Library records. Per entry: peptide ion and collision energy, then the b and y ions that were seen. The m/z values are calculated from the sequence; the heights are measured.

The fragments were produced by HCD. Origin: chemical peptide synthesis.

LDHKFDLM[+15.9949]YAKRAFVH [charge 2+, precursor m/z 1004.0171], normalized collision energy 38
156.0768 = 1000 (y1)
229.1183 = 33 (b2)
255.1452 = 127 (y2)
366.1772 = 657 (b3)
402.2136 = 52 (y3)
473.2507 = 51 (y4)
494.2722 = 248 (b4)
629.3518 = 115 (y5)
641.3406 = 179 (b5)
756.3675 = 165 (b6)
757.4468 = 89 (y6)
803.4139 = 27 (b13^2+)
821.4321 = 38 (y13^2+)
828.4839 = 153 (y7)
869.4516 = 66 (b7)
991.5472 = 232 (y8)
1138.5826 = 40 (y9)
1251.6666 = 27 (y10)
1366.6936 = 35 (y11)
1513.7621 = 54 (y12)

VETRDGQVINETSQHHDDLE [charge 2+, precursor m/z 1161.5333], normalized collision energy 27
486.2671 = 43 (b4)
601.2940 = 264 (b5)
628.2573 = 396 (y5)
765.3162 = 244 (y6)
786.3741 = 47 (b7)
847.9083 = 86 (b15^2+)
885.4424 = 97 (b8)
893.3748 = 41 (y7)
916.4377 = 377 (b16^2+)
973.9512 = 526 (b17^2+)
980.4068 = 71 (y8)
996.9539 = 33 (y17^2+)
998.5266 = 157 (b9)
1031.4647 = 1000 (b18^2+)
1047.4778 = 597 (y18^2+)
1081.4545 = 118 (y9)
1088.0067 = 735 (b19^2+)
1111.9990 = 33 (y19^2+)
1112.5695 = 83 (b10)
1210.4971 = 71 (y10)
1241.6121 = 105 (b11)
1324.5400 = 128 (y11)
1342.6598 = 70 (b12)
1429.6918 = 35 (b13)
1437.6240 = 63 (y12)
1557.7504 = 106 (b14)
1694.8092 = 128 (b15)
1721.7726 = 63 (y15)

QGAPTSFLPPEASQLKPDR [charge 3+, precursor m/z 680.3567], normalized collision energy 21
175.1190 = 30 (y1)
186.0873 = 136 (b2)
257.1244 = 498 (b3)
354.1772 = 7 (b4)
387.1987 = 36 (y3)
422.2378 = 9 (y7^2+)
455.2249 = 12 (b5)
457.7563 = 23 (y8^2+)
515.2936 = 11 (y4)
542.2569 = 14 (b6)
570.8040 = 22 (y10^2+)
619.3304 = 1000 (y11^2+)
628.3777 = 7 (y5)
675.8724 = 321 (y12^2+)
689.3253 = 39 (b7)
749.4066 = 174 (y13^2+)
756.4363 = 4 (y6)
792.9227 = 214 (y14^2+)
802.4094 = 49 (b8)
843.4465 = 59 (y15^2+)
891.9729 = 914 (y16^2+)
914.5054 = 4 (y8)
927.4915 = 36 (y17^2+)
932.9756 = 10 (b18^2+)
956.0021 = 30 (y18^2+)
1140.6007 = 14 (y10)
1237.6536 = 52 (y11)

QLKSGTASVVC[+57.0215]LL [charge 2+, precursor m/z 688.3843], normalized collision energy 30
132.1019 = 383 (y1)
242.1499 = 235 (b2)
245.1860 = 1000 (y2)
370.2449 = 91 (b3)
387.2112 = 385 (b8^2+)
405.2166 = 883 (y3)
436.7455 = 686 (b9^2+)
486.2797 = 492 (b10^2+)
504.2850 = 117 (y4)
566.2950 = 301 (b11^2+)
686.3832 = 157 (b7)
773.4152 = 447 (b8)
872.4836 = 856 (b9)
971.5520 = 932 (b10)
1131.5826 = 304 (b11)

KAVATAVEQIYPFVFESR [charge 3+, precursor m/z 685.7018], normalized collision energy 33
175.1190 = 90 (y1)
200.1394 = 11 (b2)
262.1510 = 173 (y2)
271.6685 = 2 (b6^2+)
299.2078 = 43 (b3)
319.1689 = 4 (y5^2+)
321.2027 = 48 (b7^2+)
370.2449 = 46 (b4)
385.7240 = 116 (b8^2+)
391.1936 = 45 (y3)
392.7030 = 5 (y6^2+)
441.2294 = 345 (y7^2+)
449.7533 = 69 (b9^2+)
471.2926 = 46 (b5)
506.2953 = 26 (b10^2+)
522.7611 = 89 (y8^2+)
538.2620 = 176 (y4)
542.3297 = 169 (b6)
587.8270 = 5 (b11^2+)
636.3533 = 4 (b12^2+)
637.3304 = 198 (y5)
641.3981 = 236 (b7)
770.4407 = 126 (b8)
784.3988 = 167 (y6)
881.4516 = 1000 (y7)
898.4993 = 363 (b9)
1011.5833 = 170 (b10)
1044.5149 = 190 (y8)
1157.5990 = 36 (y9)
1174.6466 = 23 (b11)

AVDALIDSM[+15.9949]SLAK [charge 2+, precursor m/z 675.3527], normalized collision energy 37
147.1128 = 393 (y1)
171.1128 = 583 (b2)
218.1499 = 226 (y2)
286.1397 = 1000 (b3)
331.2340 = 108 (y3)
357.1768 = 307 (b4)
418.2660 = 132 (y4)
470.2609 = 108 (b5)
565.3014 = 71 (y5)
652.3334 = 204 (y6)
880.4445 = 264 (y8)
1064.5657 = 76 (y10)

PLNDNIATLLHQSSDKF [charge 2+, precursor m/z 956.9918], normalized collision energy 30
166.0863 = 17 (y1)
211.1441 = 361 (b2)
294.1812 = 295 (y2)
325.1870 = 418 (b3)
409.2082 = 69 (y3)
440.2140 = 630 (b4)
496.2402 = 103 (y4)
554.2569 = 506 (b5)
583.2722 = 338 (y5)
623.8250 = 22 (y11^2+)
665.8593 = 44 (b12^2+)
667.3409 = 493 (b6)
680.3670 = 20 (y12^2+)
711.3308 = 309 (y6)
737.3884 = 43 (y13^2+)
738.3781 = 148 (b7)
794.9019 = 28 (y14^2+)
810.4048 = 111 (b15^2+)
839.4258 = 97 (b8)
848.3897 = 752 (y7)
851.9234 = 356 (y15^2+)
874.4523 = 326 (b16^2+)
908.4654 = 152 (y16^2+)
952.5098 = 103 (b9)
961.4738 = 432 (y8)
1065.5939 = 81 (b10)
1074.5579 = 254 (y9)
1175.6055 = 494 (y10)
1202.6528 = 164 (b11)
1246.6426 = 1000 (y11)
1330.7114 = 128 (b12)
1359.7267 = 192 (y12)
1417.7434 = 30 (b13)
1473.7697 = 181 (y13)
1588.7965 = 106 (y14)
1619.8024 = 38 (b15)
1702.8395 = 105 (y15)

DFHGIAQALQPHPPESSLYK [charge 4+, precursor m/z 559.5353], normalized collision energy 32
147.1128 = 217 (y1)
310.1761 = 123 (y2)
321.1557 = 70 (b6^2+)
385.1850 = 117 (b7^2+)
400.1616 = 133 (b3)
420.7036 = 112 (b8^2+)
457.1830 = 276 (b4)
460.7398 = 241 (y8^2+)
477.2456 = 30 (b9^2+)
529.2693 = 197 (y9^2+)
570.2671 = 420 (b5)
577.7957 = 465 (y10^2+)
597.3243 = 50 (y5)
641.3042 = 417 (b6)
641.8250 = 89 (y11^2+)
658.3307 = 166 (b12^2+)
658.3462 = 166 (y18^3+)
698.3670 = 187 (y12^2+)
733.8856 = 339 (y13^2+)
769.3628 = 274 (b7)
823.4196 = 161 (y7)
840.3999 = 328 (b8)
920.4724 = 1000 (y8)
953.4839 = 53 (b9)
1057.5312 = 55 (y9)
1154.5841 = 130 (y10)